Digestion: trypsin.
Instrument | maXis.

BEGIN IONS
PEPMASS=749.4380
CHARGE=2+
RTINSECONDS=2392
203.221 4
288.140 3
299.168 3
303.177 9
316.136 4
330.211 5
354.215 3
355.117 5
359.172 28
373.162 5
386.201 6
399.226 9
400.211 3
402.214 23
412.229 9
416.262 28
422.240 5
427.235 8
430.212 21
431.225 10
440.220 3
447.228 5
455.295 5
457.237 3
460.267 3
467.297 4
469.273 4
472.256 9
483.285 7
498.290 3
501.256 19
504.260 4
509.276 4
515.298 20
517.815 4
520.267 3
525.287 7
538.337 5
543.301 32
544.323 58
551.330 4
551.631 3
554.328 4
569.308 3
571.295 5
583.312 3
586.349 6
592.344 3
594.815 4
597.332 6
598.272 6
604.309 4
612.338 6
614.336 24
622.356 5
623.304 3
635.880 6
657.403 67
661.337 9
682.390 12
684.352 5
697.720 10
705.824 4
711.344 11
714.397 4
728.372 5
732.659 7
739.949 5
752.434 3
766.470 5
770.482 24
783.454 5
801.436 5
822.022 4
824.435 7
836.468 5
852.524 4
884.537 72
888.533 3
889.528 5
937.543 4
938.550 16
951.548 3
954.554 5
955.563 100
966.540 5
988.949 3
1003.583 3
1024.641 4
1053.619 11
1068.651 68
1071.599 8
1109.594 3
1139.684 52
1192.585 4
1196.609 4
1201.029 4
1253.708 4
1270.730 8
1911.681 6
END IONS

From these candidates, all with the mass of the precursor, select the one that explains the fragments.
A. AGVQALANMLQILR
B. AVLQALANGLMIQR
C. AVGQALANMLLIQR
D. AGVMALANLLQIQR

D fits best. For the b and y ions, the match counts are 3 for A, 4 for B, 5 for C and 17 for D.

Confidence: 90%
Ion assignments: 303.177 is y(2), 416.262 is y(3), 544.323 is y(4), 657.403 is y(5), 770.482 is y(6), 884.537 is y(7), 955.563 is y(8), 1068.651 is y(9), 1139.684 is y(10), 1270.730 is y(11), 635.880 is y(11)^2, 359.172 is b(4), 430.212 is b(5), 543.301 is b(6), 614.336 is b(7), 728.372 is b(8), 954.554 is b(10), 938.550 is y(8)-17, 1253.708 is y(11)-17, 525.287 is b(6)-18, 711.344 is b(8)-17, 824.435 is b(9)-17, 402.214 is a(5), 515.298 is a(6), 288.140 is int. GVM